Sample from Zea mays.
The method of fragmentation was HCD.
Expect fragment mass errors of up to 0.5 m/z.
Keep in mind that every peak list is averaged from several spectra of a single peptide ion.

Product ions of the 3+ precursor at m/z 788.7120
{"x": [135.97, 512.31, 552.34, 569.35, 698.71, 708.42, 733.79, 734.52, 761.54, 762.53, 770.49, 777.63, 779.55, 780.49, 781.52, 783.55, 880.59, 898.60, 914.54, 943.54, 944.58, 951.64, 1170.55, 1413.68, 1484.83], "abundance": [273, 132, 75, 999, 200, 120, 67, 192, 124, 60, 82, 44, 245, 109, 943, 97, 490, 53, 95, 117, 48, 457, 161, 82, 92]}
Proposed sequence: REGFSTTYGGNNEAVLVGSYSR, very likely
PTMs: none; Molecular formula: C101H154N30O36
Annotated peaks:
mz,ion
512.31,y4
569.35,y5
781.52,y7
880.59,y8
951.64,y9
779.55,b7
1170.55,b11
1413.68,b13
1484.83,b14
898.60,b17^2
552.34,y5-NH3
761.54,b7-H2O
733.79,b14-H2O^2
783.55,b15-H2O^2
914.54,a8
698.71,b13-H2O^2 or b13-NH3^2
135.97,imm. Y
762.53,b7-H2O isotope
780.49,b7 isotope